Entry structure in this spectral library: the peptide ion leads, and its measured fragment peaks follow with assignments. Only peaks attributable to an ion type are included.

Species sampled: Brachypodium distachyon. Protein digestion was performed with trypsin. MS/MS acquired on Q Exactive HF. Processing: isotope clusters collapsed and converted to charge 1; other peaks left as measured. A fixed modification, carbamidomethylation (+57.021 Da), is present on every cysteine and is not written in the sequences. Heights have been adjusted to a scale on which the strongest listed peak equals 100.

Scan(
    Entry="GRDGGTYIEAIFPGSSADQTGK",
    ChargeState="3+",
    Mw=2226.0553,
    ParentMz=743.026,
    m_z=[120.081,129.102,130.086,136.075,147.113,155.081,204.134,410.700,433.242,515.211,619.304,706.331,707.312,792.401,793.365,820.388,850.392,929.434,931.426,947.440,992.480,1020.473,1094.510,1105.569,1133.566,1252.633,1280.630],
    intensity=[22,17,4,9,12,3,3,2,3,3,3,3,10,2,4,7,12,6,2,100,4,37,23,6,24,5,10],
    label=["immonium F","y1-H2O+","y1-NH3+","immonium Y","y1+","PG internal","y2+","b8++","y4+","PGSSAD internal","y6+","y7+","b7+","a8+","y8+","b8+","y9+","y10-H2O+","b9-H2O+","y10+","a10+","b10+","y11+","a11+","b11+","a12+","b12+"]
)
Posterior probability: 99%

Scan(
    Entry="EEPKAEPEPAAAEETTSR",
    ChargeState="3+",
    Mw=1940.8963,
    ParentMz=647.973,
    m_z=[115.087,141.102,143.082,169.097,175.119,199.107,201.087,226.155,227.102,231.097,240.134,241.082,259.092,262.149,311.171,324.154,363.199,426.235,464.248,537.262,575.278,593.289,652.331,666.309,684.320,722.331,793.368,864.406,892.405,910.414,935.440,989.454,1032.496,1060.490],
    intensity=[12,22,7,33,21,8,9,17,18,21,26,17,19,9,7,8,14,15,29,9,7,47,46,35,16,62,93,83,41,45,43,7,100,7],
    label=["AA-CO internal","PA-CO internal","AA internal","PA internal","y1+","EP-CO internal","AE internal","PK internal","EP internal","a2+","PAA internal","b2-H2O+","b2+","y2+","PAAA internal","PEP internal","y3+","EPKA internal","y4+","b5-H2O+","b11++","y5+","PKAEPE internal","b6-H2O+","b6+","y6+","y7+","y8+","b8-H2O+","b8+","y9+","b9-H2O+","y10+","b10-H2O+"]
)
Posterior probability: 99%

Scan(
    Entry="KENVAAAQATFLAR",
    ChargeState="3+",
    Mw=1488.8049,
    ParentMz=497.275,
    m_z=[120.081,175.119,246.155,359.239,471.256,506.307,542.293,607.357,613.331,660.382,678.394,684.366,788.438,789.424,794.408,806.449],
    intensity=[42,68,18,51,28,65,41,90,100,23,92,33,19,26,53,18],
    label=["immonium F","y1+","y2+","y3+","b4+","y4+","b5+","y5+","b6+","y6-H2O+","y6+","b7+","y7-H2O+","y7-NH3+","b8-H2O+","y7+"]
)
Posterior probability: 99%